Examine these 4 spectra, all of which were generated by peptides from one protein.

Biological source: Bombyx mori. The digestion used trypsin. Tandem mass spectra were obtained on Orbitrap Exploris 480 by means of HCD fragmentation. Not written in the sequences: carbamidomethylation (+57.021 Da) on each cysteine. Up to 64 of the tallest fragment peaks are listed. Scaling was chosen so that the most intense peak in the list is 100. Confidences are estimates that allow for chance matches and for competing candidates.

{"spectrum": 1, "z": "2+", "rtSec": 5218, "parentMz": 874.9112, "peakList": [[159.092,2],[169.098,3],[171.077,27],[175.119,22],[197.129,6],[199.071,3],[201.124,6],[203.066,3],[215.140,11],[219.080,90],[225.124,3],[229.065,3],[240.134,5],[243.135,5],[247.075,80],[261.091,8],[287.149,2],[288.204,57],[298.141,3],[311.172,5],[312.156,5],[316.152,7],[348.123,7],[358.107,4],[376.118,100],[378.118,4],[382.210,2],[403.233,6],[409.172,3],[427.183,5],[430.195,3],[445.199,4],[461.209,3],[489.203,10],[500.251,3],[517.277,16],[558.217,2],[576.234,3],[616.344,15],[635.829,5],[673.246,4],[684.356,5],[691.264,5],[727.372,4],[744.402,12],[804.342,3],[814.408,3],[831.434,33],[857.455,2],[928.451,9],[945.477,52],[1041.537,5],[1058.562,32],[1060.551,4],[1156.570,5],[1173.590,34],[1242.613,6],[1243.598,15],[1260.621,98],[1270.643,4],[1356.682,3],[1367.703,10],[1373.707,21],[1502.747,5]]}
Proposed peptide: DMEISDLNSQVNDLR, secure
Peak annotations:
175.12	y1
201.12	internal IS
203.07	internal SD
215.14	internal EI-CO
219.08	a2
225.12	internal EI-H2O
229.07	b2-H2O
243.14	internal EI
247.08	b2
261.09	internal ME
288.20	y2
298.14	internal ISD-H2O
316.15	internal ISD
348.12	a3
358.11	b3-H2O
376.12	b3
403.23	y3
430.20	internal SDLN
461.21	a4
489.20	b4
500.25	y4-NH3
517.28	y4
576.23	b5
616.34	y5
673.25	b6-H2O
691.26	b6
727.37	y6-NH3
744.40	y6
804.34	b7
814.41	y7-NH3
831.43	y7
928.45	y8-NH3
945.48	y8
1041.54	y9-NH3
1058.56	y9
1156.57	y10-NH3
1173.59	y10
1242.61	y11-H2O
1243.60	y11-NH3
1260.62	y11
1356.68	y12-NH3
1373.71	y12
1502.75	y13

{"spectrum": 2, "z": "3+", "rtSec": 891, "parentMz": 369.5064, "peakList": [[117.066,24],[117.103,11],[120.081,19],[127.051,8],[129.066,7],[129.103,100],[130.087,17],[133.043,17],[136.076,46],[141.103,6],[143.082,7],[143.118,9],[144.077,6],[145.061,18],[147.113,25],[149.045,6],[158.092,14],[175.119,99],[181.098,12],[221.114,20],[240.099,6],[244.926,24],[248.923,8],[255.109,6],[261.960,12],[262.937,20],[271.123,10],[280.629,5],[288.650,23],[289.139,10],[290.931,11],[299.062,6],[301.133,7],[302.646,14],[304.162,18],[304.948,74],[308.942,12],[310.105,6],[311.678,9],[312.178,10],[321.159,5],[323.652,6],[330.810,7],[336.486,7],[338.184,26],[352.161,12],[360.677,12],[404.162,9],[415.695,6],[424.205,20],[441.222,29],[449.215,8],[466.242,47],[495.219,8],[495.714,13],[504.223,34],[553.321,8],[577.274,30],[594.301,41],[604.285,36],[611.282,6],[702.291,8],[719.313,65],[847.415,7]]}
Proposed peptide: VCKDYHER, secure
Peak annotations:
133.04	Imm-C(cam)
136.08	Imm-Y
158.09	y1-NH3
175.12	y1
221.11	y3^2
302.65	y4^2
304.16	y2
336.49	y7^3
404.16	internal CKD
415.70	y6-NH3^2
424.21	y6^2
441.22	y3
495.22	y7-H2O^2
495.71	y7-NH3^2
504.22	y7^2
604.29	y4
702.29	y5-NH3
719.31	y5
847.42	y6

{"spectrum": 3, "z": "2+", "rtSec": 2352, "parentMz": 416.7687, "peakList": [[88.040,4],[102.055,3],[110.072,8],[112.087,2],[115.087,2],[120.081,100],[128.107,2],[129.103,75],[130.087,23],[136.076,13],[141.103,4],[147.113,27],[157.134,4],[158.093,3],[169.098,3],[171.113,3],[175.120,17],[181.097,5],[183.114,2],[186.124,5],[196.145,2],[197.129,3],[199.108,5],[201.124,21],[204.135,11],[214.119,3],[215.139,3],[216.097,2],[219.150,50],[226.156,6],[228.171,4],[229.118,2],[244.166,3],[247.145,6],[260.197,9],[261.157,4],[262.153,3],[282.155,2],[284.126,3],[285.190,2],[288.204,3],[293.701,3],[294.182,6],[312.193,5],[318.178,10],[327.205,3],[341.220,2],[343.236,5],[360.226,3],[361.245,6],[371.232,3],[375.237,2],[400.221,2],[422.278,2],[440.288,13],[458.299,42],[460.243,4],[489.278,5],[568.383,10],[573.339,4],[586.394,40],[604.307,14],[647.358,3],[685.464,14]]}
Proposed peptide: FVKPTLK, secure
Peak annotations:
120.08	Imm-F
129.10	y1-H2O
130.09	y1-NH3
147.11	y1
171.11	internal PT-CO
181.10	internal PT-H2O
197.13	internal TL-H2O
199.11	internal PT
215.14	internal TL
219.15	a2
226.16	internal KP
228.17	internal VK
247.15	b2
260.20	y2
285.19	y5-NH3^2
293.70	y5^2
294.18	internal PTL-H2O
312.19	internal PTL
327.21	internal KPT
343.24	y6^2
361.25	y3
375.24	b3
440.29	y4-H2O
458.30	y4
568.38	y5-H2O
573.34	b5
586.39	y5
685.46	y6

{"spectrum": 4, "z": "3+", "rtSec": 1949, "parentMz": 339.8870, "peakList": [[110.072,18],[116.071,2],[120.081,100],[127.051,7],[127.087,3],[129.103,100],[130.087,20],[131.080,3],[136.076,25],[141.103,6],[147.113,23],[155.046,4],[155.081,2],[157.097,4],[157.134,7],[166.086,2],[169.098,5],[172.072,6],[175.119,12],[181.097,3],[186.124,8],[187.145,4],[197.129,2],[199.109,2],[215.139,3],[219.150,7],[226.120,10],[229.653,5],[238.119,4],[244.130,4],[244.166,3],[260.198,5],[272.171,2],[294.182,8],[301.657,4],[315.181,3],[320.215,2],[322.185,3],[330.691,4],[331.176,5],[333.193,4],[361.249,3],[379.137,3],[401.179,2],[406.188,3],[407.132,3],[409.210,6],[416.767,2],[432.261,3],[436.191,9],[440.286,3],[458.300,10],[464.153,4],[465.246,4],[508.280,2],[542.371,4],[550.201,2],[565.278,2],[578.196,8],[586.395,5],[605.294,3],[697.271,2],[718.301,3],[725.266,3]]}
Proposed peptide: GKFVKPTLK, secure
Peak annotations:
120.08	Imm-F
129.10	y1-H2O
130.09	y1-NH3
147.11	y1
169.10	b2-NH3
186.12	b2
229.65	y4^2
260.20	y2
272.17	b5-NH3^2
315.18	b3-H2O
333.19	b3
361.25	y3
416.77	y7^2
432.26	b4
440.29	y4-H2O
458.30	y4
586.40	y5

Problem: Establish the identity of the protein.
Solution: Troponin I (692734, Q5FYZ4).

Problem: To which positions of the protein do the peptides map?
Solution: VCKDYHER (113-120), DMEISDLNSQVNDLR (139-153), GKFVKPTLK (154-162), FVKPTLK (156-162).

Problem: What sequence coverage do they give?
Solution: 32 of 225 amino acid residues (14%).